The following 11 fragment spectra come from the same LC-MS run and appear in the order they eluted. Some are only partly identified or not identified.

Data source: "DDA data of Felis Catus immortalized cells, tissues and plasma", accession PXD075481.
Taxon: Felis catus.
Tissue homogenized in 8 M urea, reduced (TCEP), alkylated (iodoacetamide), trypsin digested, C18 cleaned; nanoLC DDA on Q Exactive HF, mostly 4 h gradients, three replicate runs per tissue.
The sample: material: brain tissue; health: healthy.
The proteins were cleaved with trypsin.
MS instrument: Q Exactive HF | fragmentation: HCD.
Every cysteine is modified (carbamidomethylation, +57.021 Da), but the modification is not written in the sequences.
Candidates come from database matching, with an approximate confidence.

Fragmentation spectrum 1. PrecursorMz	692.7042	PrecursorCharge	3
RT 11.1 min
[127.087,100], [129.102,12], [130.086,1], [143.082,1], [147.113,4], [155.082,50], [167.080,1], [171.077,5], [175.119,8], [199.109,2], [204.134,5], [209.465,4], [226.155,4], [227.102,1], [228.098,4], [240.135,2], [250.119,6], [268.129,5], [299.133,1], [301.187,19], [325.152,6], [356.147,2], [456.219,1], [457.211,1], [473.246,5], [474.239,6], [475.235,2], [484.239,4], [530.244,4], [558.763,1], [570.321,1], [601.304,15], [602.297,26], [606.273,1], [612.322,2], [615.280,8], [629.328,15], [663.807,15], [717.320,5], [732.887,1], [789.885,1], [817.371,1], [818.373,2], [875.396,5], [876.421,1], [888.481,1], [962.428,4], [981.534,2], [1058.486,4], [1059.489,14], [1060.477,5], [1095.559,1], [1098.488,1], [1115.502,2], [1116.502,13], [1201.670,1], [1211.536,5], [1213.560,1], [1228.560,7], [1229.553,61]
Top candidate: KPEEKPKEEPGKEAPTPGK, 0.90
PTMs: none
Backbone bonds with an ion: 8 of 18
Species: Felis catus
Stretches of unproven order: K1-P2, P6-E9, P10-E13, A14-T16
Peak identities: 129.102 [y1-H2O], 130.086 [y1-NH3], 147.113 [y1], 204.134 [y2], 226.155 [b2], 301.187 [y3], 484.239 [b4], 570.321 [y6], 732.887 [y14++], 981.534 [y10], 1095.559 [b9]

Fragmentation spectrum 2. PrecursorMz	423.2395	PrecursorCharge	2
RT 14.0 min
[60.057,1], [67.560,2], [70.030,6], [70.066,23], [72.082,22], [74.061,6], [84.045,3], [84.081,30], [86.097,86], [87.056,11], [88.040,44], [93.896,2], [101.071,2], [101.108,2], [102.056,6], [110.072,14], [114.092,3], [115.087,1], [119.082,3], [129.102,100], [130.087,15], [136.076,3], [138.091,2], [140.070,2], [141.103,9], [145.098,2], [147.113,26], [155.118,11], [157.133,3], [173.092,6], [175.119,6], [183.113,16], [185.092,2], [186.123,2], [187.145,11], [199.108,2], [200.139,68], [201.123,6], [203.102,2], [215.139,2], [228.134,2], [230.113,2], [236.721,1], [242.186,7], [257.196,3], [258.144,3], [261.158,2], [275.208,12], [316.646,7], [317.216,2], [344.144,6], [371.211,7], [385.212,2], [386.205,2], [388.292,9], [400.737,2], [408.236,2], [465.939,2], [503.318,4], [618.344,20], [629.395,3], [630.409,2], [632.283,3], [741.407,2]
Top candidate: INDDLKK, 0.95
PTMs: none
Backbone bonds with an ion: 5 of 6
Species: Felis catus
Stretches of unproven order: I1-N2
Peak identities: 84.081 [Imm-K-NH3], 86.097 [Imm-L/I], 87.056 [Imm-N], 88.040 [Imm-D], 101.108 [Imm-K], 129.102 [y1-H2O], 130.087 [y1-NH3], 147.113 [y1], 200.139 [a2], 228.134 [b2], 257.196 [y2-H2O], 275.208 [y2], 344.144 [int(DDL)], 388.292 [y3], 503.318 [y4], 618.344 [y5]

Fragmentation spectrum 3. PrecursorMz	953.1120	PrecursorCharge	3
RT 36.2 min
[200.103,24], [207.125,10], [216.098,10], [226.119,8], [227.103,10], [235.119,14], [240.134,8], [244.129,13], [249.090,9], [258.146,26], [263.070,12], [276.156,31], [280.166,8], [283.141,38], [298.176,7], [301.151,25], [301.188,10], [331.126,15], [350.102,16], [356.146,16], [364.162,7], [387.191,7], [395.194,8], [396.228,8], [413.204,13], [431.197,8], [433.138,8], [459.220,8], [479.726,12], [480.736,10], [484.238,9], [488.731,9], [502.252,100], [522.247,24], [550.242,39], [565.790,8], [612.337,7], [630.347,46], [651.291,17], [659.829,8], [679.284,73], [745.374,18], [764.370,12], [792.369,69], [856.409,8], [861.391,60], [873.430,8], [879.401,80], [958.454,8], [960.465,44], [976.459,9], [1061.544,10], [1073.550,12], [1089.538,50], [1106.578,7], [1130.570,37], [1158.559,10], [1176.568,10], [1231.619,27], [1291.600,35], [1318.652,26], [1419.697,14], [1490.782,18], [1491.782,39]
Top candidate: [Gln->pyro-Glu]-QGFPHEISPISDM[Oxidation]TSTGLSQDKPEEK, 0.99
PTMs: cyclisation to pyroglutamate on the N-terminus and oxidation on M13
Backbone bonds with an ion: 19 of 25
Species: Felis catus
Stretches of unproven order: Q1-H5, P23-E24, E25-K26
Peak identities: 207.125 [int(PH-CO)], 216.098 [int(SQ)], 227.103 [int(PE)], 235.119 [int(PH)], 244.129 [int(DK)], 249.090 [int(M[Oxidation]T)], 258.146 [y2-H2O], 263.070 [int(DM[Oxidation])], 276.156 [y2], 280.166 [int(ISP-H2O)], 298.176 [int(ISP)], 331.126 [int(SQD)], 350.102 [int(SDM[Oxidation])], 356.146 [int(PEE)], 364.162 [int(PHE)], 387.191 [y3-H2O], 413.204 [int(PISD)], 431.197 [b8-H2O++], 459.220 [int(SQDK)], 479.726 [b9-H2O++], 480.736 [y8++], 484.238 [y4-H2O], 488.731 [b9++], 502.252 [y4], 522.247 [a5], 550.242 [b5], 565.790 [y10++], 612.337 [y5-H2O], 630.347 [y5], 651.291 [a6], 659.829 [y12++], 679.284 [b6], 745.374 [y6], 764.370 [a7], 792.369 [b7], 856.409 [y7-NH3], 861.391 [b8-H2O], 873.430 [y7], 879.401 [b8], 960.465 [y8], 976.459 [b9], 1061.544 [a10], 1073.550 [y9], 1089.538 [b10], 1130.570 [y10], 1158.559 [b11-H2O], 1176.568 [b11], 1231.619 [y11], 1291.600 [b12], 1318.652 [y12], 1419.697 [y13]

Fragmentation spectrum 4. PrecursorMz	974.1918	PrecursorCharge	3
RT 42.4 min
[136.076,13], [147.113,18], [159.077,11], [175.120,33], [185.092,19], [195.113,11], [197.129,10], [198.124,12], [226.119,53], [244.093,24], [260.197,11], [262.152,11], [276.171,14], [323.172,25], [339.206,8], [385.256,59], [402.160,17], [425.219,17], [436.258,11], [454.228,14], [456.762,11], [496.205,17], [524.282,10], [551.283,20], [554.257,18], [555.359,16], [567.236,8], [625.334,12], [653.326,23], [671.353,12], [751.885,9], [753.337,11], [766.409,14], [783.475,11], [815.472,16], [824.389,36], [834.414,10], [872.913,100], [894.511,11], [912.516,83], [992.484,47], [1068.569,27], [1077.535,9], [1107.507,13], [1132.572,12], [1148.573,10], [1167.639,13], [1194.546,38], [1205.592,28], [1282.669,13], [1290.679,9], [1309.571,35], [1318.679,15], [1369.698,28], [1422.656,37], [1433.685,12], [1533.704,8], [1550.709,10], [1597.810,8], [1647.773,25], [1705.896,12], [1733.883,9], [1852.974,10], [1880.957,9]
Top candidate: [Gln->pyro-Glu]-QESPAATRPGVAGLTTAAAFKPPGSTNVIK, 0.90
PTMs: cyclisation to pyroglutamate on the N-terminus
Backbone bonds with an ion: 12 of 29
Species: Felis catus
Stretches of unproven order: Q1-A5, T7-R8, P9-V11, T15-A19, P22-V28
Peak identities: 147.113 [y1], 260.197 [y2], 456.762 [y9++], 496.205 [b5], 554.257 [int(PPGSTN)], 567.236 [b6], 751.885 [b16-H2O++], 824.389 [b8], 894.511 [y9-H2O], 912.516 [y9], 1077.535 [b11], 1148.573 [b12], 1205.592 [b13], 1290.679 [a14], 1318.679 [b14], 1705.896 [a19], 1733.883 [b19], 1880.957 [b20]
Another precursor seems to contribute: SAQDLSDVSM[Oxidation]DEVGIPLR/2 at m/z 974.47, with 159.077 [b2], 175.120 [y1], 385.256 [y3], 402.160 [b4], 555.359 [y5], 783.475 [y7], 1132.572 [y10]

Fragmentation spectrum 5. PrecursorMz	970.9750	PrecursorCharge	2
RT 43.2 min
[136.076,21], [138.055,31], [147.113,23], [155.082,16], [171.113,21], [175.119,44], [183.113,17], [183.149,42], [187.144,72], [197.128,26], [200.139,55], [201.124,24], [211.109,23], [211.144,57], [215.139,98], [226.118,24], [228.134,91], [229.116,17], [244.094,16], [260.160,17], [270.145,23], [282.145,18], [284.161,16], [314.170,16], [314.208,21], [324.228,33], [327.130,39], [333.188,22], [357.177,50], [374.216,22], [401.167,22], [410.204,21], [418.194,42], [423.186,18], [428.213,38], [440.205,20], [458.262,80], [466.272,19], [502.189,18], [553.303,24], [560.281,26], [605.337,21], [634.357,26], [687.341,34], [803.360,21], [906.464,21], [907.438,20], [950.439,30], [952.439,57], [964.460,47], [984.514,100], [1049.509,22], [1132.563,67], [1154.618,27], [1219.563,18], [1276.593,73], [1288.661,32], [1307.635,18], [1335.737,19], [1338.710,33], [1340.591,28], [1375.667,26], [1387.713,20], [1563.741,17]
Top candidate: TLVSTVGSM[Oxidation]VFNEGEAQR, 0.99
PTMs: oxidation on M9
Backbone bonds with an ion: 9 of 17
Species: Felis catus
Stretches of unproven order: T1-L2, S4-V6, G7-M9, N12-E13, G14-E15, A16-Q17
Peak identities: 175.119 [y1], 187.144 [a2], 197.128 [b2-H2O], 215.139 [b2], 314.208 [b3], 374.216 [y3], 560.281 [y5], 803.360 [y7], 950.439 [y8], 1049.509 [y9], 1276.593 [y12-CH4SO], 1340.591 [y12], 1375.667 [y13-CH4SO], 1563.741 [y15-CH4SO]

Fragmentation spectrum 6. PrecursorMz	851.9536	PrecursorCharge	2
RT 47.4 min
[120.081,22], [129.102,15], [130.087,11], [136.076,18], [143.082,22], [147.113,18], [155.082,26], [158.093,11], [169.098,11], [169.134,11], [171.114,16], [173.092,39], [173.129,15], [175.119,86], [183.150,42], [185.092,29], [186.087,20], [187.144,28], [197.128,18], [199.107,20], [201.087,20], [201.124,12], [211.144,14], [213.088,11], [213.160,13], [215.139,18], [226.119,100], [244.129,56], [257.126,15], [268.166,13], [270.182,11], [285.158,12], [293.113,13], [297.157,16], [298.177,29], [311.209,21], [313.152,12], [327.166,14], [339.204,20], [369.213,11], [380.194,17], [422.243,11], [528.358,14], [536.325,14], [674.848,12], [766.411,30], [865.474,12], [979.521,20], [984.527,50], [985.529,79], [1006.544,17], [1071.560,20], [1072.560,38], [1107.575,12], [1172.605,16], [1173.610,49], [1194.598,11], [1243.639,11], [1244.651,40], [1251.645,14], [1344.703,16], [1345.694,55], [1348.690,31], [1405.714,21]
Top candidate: [Acetyl]-AALGPGSQNVTEYVVR, 0.99
PTMs: acetylation on the N-terminus
Backbone bonds with an ion: 11 of 15
Species: Felis catus
Stretches of unproven order: A1-A2, T11-E12, Y13-V15
Peak identities: 136.076 [Imm-Y], 158.093 [y1-NH3], 175.119 [y1], 185.092 [b2], 268.166 [int(LGP)], 270.182 [a3], 298.177 [b3], 339.204 [int(ALGP)], 536.325 [y4], 674.848 [y12++], 766.411 [y6], 865.474 [y7], 979.521 [y8], 1107.575 [y9], 1194.598 [y10], 1251.645 [y11], 1348.690 [y12], 1405.714 [y13]
Another precursor seems to contribute: AATITATSPGALWGLDR/2 at m/z 850.95, with 143.082 [b2], 244.129 [b3], 984.527 [y9], 1071.560 [y10], 1172.605 [y11], 1243.639 [y12], 1344.703 [y13]

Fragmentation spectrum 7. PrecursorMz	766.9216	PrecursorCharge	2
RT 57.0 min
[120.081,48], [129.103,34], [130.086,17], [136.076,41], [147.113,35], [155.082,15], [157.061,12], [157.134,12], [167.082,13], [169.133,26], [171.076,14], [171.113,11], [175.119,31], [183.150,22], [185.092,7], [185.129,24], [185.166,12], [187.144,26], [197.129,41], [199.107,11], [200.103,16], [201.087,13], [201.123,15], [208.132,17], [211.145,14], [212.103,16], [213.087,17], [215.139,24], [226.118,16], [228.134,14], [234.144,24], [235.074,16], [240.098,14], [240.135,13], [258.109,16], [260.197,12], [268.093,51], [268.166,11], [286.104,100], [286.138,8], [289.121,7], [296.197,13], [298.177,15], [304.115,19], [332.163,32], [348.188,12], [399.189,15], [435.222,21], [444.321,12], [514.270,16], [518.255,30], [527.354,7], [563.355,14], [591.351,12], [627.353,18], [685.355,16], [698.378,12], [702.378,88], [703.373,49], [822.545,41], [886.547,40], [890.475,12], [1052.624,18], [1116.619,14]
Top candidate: DSTLTEPVVM[Oxidation]ALLK, 0.99
PTMs: oxidation on M10
Backbone bonds with an ion: 8 of 13
Species: Felis catus
Stretches of unproven order: D1-T3, P7-V9, A11-L12
Peak identities: 129.103 [y1-H2O], 130.086 [y1-NH3], 147.113 [y1], 260.197 [y2], 286.104 [b3-H2O], 296.197 [int(PVV)], 304.115 [b3], 332.163 [int(M[Oxidation]AL)], 399.189 [b4-H2O], 444.321 [y4], 514.270 [int(PVVM[Oxidation]A)], 518.255 [b5], 527.354 [y5-CH4SO], 591.351 [y5], 627.353 [int(PVVM[Oxidation]AL)], 822.545 [y8-CH4SO], 886.547 [y8], 1116.619 [y10]

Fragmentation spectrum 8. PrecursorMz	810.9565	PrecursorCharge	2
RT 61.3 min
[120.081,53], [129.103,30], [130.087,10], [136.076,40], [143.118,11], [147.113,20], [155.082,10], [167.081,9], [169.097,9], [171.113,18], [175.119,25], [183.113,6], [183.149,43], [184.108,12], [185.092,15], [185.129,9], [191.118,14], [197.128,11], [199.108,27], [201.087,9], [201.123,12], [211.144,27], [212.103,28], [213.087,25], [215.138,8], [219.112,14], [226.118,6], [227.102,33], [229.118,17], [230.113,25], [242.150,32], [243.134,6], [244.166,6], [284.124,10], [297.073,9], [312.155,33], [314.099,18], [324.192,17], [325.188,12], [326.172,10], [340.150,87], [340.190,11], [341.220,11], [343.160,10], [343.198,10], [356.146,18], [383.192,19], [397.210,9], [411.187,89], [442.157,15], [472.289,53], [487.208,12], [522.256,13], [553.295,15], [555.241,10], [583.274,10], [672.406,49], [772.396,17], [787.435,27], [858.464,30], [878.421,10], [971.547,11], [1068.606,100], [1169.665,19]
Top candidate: [Gln->pyro-Glu]-QVIQTPLADSLPISR, 0.99
PTMs: cyclisation to pyroglutamate on the N-terminus
Backbone bonds with an ion: 9 of 14
Species: Felis catus
Stretches of unproven order: Q1-I3, S10-L11, P12-S14
Peak identities: 175.119 [y1], 183.113 [a2], 324.192 [b3], 325.188 [int(IQT-H2O)], 341.220 [int(VIQ)], 343.198 [int(IQT)], 397.210 [int(PLAD)], 472.289 [y4], 553.295 [b5], 672.406 [y6], 787.435 [y7], 858.464 [y8], 971.547 [y9], 1068.606 [y10], 1169.665 [y11]

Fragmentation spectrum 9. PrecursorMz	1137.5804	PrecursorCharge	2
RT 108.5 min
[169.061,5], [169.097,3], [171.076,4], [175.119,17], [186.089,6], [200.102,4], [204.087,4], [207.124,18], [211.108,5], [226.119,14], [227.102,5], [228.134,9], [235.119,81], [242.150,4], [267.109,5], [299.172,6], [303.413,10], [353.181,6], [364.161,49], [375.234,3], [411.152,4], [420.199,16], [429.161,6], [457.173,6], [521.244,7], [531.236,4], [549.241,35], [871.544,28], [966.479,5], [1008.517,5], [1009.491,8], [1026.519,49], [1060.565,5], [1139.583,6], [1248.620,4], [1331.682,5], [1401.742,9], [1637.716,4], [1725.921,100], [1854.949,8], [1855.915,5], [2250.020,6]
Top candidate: GQPHEPQVYVLPPAQEELSR, 0.90
PTMs: none
Backbone bonds with an ion: 7 of 19
Stretches of unproven order: G1-Q2, P3-H4, P6-V8, Y9-L11, P12-E17, L18-S19
Peak identities: 169.061 [b2-NH3], 169.097 [int(PA)], 175.119 [y1], 186.089 [b2], 200.102 [int(AQ)], 207.124 [int(PH-CO)], 226.119 [int(QP)], 227.102 [int(EP)], 228.134 [int(QV)], 235.119 [int(PH)], 267.109 [int(HE)], 364.161 [int(PHE)], 375.234 [y3], 420.199 [b4], 521.244 [a5], 531.236 [b5-H2O], 549.241 [b5], 1008.517 [y9-H2O], 1009.491 [y9-NH3], 1026.519 [y9], 1248.620 [b11], 1401.742 [y12], 1725.921 [y15], 1854.949 [y16]

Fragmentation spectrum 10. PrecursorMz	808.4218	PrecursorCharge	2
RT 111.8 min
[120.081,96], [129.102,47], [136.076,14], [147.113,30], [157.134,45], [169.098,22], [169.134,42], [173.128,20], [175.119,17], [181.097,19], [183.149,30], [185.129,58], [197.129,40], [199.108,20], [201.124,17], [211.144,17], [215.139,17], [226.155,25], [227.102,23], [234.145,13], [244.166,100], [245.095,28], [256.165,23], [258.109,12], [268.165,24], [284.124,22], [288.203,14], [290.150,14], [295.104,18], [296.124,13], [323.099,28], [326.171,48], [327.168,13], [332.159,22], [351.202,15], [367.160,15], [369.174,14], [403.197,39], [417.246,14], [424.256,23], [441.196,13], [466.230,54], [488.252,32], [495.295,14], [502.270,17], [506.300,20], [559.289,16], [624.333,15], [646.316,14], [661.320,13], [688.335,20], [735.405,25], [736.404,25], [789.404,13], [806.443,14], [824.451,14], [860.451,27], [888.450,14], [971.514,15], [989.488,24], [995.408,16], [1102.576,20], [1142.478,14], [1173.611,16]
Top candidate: ALEEALEAKEDLER, 0.99
PTMs: none
Backbone bonds with an ion: 9 of 13
Species: Felis catus
Stretches of unproven order: A1-L2, E10-D11, L12-E13
Peak identities: 157.134 [a2], 175.119 [y1], 185.129 [b2], 417.246 [y3], 661.320 [y5], 789.404 [y6], 860.451 [y7], 989.488 [y8], 1102.576 [y9], 1173.611 [y10]

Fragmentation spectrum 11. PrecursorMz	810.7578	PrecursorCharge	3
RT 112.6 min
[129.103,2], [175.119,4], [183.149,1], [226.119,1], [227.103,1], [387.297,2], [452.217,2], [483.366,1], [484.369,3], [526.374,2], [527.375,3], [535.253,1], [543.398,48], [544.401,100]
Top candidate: LGTAAASPPAGETVISVTELISAM[Oxidation]K, 0.60
Peak identities: 129.103 [y1-H2O], 452.217 [y4]